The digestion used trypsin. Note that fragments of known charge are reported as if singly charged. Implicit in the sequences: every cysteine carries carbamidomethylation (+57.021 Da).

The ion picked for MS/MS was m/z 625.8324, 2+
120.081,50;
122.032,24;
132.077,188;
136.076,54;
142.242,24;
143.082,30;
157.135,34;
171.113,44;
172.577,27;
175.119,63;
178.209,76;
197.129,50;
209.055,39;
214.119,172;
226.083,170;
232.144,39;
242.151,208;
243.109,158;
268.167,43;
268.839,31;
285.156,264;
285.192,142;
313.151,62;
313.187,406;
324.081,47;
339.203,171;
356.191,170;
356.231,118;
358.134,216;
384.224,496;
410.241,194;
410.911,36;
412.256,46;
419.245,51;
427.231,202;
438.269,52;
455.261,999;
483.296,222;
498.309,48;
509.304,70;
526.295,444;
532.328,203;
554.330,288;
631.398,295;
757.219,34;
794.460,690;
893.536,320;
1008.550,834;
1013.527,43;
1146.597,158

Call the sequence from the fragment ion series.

For precursor m/z 625.8324 and charge 2+: neutral mass 1249.650 Da.

y series (read from the C-terminus; start 19.018, water plus a proton):
y1 175.119: +156.101 = R
y3 419.245: +244.126 = a gap that may be F + P, or L/I + M (this step gives no order)
y4 532.328: +113.083 = L/I
y5 631.398: +99.070 = V
y6 794.460: +163.062 = Y
y7 893.536: +99.076 = V
y8 1008.550: +115.014 = D
Spacing between the final y ion and MH+: 242.11 = a gap that may be E + L/I, or N + Q (this step gives no order)

Beginning at a proton (1.007), read the b ions from the N-terminus:
b2 243.109: +242.102 = a gap that may be N + Q (this step gives no order)
b3 358.134: +115.025 = D

Partial sequence: (242.102 Da)DVYVL(244.126 Da)R. Read L as L or I.

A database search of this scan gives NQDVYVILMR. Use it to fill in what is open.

NQ weighs 242.102, for the gap of 242.102.
LM weighs 244.125, for the gap of 244.126.
Peptide mass: 1249.649 Da (calculated).

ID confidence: almost certain
Interpreted peaks: 175.12 is y1; 419.25 is y3; 532.33 is y4; 631.40 is y5; 794.46 is y6; 893.54 is y7; 1008.55 is y8; 243.11 is b2; 358.13 is b3; 226.08 is b2-NH3; 136.08 is imm. Y